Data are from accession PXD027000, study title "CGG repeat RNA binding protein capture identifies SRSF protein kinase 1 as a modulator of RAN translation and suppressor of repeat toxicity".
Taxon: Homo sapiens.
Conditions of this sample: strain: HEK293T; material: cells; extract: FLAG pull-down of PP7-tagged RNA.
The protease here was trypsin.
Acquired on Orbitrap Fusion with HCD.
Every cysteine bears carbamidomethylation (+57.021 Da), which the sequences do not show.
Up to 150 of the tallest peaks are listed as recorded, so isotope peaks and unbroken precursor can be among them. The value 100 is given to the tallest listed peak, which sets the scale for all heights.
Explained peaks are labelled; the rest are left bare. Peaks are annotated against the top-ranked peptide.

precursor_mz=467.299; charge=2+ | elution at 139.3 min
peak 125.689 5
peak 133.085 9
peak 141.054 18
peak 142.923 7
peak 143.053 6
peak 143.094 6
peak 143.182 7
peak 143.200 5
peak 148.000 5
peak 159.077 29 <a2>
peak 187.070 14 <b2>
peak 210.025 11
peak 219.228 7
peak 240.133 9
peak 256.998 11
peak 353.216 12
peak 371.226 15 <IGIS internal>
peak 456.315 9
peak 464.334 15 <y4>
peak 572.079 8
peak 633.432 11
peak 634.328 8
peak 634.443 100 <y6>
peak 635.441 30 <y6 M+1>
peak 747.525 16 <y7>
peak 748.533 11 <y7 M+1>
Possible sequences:
1. DAIGISLLK[+4.0251] [0.50]
Neutral mass: 932.583 Da